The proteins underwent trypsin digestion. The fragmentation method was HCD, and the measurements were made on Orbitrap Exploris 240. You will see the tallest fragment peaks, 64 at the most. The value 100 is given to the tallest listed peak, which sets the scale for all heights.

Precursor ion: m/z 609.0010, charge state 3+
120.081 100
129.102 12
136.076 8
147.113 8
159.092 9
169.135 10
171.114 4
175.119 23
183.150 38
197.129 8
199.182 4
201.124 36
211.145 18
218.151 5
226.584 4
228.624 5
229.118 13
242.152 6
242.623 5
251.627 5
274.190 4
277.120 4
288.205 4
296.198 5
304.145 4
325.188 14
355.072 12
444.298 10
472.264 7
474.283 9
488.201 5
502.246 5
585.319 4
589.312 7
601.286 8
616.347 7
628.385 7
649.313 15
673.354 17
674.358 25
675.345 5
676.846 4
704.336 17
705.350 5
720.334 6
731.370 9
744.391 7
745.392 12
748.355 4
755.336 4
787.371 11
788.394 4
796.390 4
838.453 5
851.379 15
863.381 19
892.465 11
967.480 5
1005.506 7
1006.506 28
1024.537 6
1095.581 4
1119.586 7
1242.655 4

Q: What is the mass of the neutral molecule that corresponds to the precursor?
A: The neutral mass is 1823.981 Da, from (m/z − 1.00728) × 3.

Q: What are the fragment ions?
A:
y1 +R	175.119
y2 +L	288.205
y7	838.453
y8 +W	1024.537
y9 +A	1095.581
y10 +F	1242.655
b2 +DI	229.118
y8-H2O	1006.506
y11-H2O++	676.846
a2	201.124
imm(F)	120.081
imm(W)	159.092

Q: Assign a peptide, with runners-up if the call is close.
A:
1) DIILQFAWQEVGHLR: 99%
Likely co-fragmented peptide: DEKDLFDIM[+15.9949]DDWLR (3+), giving y3 474.283, b4 488.201, y4 589.312, b5 601.286, y5 704.336, b6 748.355, y6 851.379, b7 863.381